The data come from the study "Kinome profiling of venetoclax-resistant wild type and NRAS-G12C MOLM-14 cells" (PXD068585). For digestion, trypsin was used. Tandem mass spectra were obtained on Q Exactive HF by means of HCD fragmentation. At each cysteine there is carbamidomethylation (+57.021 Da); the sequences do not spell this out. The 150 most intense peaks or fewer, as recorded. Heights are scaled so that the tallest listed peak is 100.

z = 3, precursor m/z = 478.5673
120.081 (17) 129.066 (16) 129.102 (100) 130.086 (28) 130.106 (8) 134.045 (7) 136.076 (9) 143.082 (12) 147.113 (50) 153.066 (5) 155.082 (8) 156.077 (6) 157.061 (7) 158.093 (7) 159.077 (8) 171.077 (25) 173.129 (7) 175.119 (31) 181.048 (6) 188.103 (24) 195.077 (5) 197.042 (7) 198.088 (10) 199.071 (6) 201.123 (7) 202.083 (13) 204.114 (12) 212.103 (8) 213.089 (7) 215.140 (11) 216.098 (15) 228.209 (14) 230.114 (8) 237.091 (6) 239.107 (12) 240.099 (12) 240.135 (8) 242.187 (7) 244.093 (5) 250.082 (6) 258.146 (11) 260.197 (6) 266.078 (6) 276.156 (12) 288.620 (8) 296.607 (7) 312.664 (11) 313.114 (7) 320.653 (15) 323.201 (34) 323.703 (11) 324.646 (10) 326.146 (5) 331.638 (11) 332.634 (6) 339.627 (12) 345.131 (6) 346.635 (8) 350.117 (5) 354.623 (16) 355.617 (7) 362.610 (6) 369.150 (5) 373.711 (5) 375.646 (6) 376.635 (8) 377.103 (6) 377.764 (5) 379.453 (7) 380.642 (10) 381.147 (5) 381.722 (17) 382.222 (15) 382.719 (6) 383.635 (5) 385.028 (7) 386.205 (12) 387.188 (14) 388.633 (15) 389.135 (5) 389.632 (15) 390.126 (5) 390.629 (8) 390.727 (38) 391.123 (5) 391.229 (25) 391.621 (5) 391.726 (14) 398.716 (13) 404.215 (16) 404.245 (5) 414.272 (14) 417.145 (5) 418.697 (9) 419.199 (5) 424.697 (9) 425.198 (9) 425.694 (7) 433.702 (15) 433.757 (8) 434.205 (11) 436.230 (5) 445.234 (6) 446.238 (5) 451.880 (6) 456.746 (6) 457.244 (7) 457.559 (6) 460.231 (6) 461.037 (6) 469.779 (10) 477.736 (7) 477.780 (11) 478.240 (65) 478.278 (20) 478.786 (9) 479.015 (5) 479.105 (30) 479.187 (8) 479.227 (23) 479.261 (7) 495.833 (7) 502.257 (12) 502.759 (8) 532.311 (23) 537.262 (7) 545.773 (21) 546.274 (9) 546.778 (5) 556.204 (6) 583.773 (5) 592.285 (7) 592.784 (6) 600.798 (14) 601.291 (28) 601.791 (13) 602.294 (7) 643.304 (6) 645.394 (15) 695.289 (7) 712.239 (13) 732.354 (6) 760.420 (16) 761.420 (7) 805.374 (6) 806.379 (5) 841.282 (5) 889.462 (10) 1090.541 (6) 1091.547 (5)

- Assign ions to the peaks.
  129.102: y1-18; 130.086: y1-17; 130.106: y1-18+i; 147.113: y1; 188.103: a2; 198.088: b2-18; 199.071: b2-17; 216.098: b2; 258.146: y2-18; 276.156: y2; 323.201: y5^2; 323.703: y5^2+i; 326.146: b3-18; 386.205: y3-18; 387.188: y3-17; 404.215: y3; 436.230: y7-18^2; 445.234: y7^2; 502.257: y8^2; 502.759: y8^2+i; 532.311: y4; 537.262: y9-17^2; 545.773: y9^2; 546.274: y9^2+i; 546.778: y9^2+2i; 600.798: y10-18^2; 601.291: y10-17^2; 601.791: y10-17^2+i; 602.294: y10-17^2+2i; 645.394: y5; 760.420: y6; 761.420: y6+i; 889.462: y7; 1090.541: y9; 1091.547: y9+i

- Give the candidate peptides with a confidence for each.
  NTQSNEDLKQEK 0.99

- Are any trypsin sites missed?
  1 altogether: after K9.

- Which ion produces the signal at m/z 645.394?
  m/z: 645.394 | Ion: y5 | Description: the last 5 residues (LKQEK), charge 1+

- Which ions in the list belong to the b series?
  b2.